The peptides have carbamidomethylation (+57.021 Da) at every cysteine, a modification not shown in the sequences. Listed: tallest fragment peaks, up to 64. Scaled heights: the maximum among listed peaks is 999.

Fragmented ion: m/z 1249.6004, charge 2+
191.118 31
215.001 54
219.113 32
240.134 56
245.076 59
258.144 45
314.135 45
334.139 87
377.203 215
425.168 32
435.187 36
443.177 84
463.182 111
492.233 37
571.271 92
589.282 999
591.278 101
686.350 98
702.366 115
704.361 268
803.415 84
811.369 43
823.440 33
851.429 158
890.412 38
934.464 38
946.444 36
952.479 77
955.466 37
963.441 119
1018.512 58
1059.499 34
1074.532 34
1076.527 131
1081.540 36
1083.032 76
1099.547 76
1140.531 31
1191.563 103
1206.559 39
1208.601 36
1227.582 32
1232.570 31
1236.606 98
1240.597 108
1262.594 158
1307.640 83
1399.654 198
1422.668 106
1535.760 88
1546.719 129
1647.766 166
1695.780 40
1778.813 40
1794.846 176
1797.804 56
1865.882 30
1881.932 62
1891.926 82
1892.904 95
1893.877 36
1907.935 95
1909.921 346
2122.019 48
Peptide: AFDEKLFTFHADICTLPDTEK
Match probability: 0.99
Modifications: only the fixed ones | Chemical formula: C113H168N26O36S | Calculated mass: 2497.1835 Da | Bonds covered: 17 of 20 | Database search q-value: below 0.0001 | From protein: Albumin (ALB, P02769) | Protein's organism: Bos taurus | Observed mass: 2497.186 Da
What each peak is:
191.118  a2
219.113  b2
245.076  internal DE
258.144  y2-H2O
314.135  internal PDT
334.139  b3
377.203  y3
435.187  a4
443.177  internal PDTE
463.182  b4
492.233  y4
571.271  y5-H2O
589.282  y5
591.278  b5
686.350  b6-H2O
702.366  y6
704.361  b6
803.415  y7
823.440  a7
851.429  b7
890.412  b15-NH3++
934.464  b8-H2O
952.479  b8
955.466  b16++
963.441  y8
1018.512  y17++
1059.499  y9-NH3
1076.527  y9
1081.540  b9-H2O
1083.032  y18++
1099.547  b9
1191.563  y10
1236.606  b10
1240.597  p-H2O++
1262.594  y11
1307.640  b11
1399.654  y12
1422.668  b12
1535.760  b13
1546.719  y13
1647.766  y14
1695.780  b14
1778.813  b15-H2O
1794.846  y15
1881.932  a16
1892.904  b16-NH3
1907.935  y16
1909.921  b16

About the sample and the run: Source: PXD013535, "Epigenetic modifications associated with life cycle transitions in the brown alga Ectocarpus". The sample was prepared from Ectocarpus siliculosus. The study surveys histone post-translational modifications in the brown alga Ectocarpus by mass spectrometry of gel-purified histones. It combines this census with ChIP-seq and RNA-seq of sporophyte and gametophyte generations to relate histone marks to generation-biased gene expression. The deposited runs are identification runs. Sample details: strain: Ec32; material: histones from isolated nuclei; extract: acid-extracted histones, SDS-PAGE gel band, protease digest. Digestion of the proteins employed trypsin. The mass spectrometer used was Q Exactive HF-X, with HCD as the fragmentation method.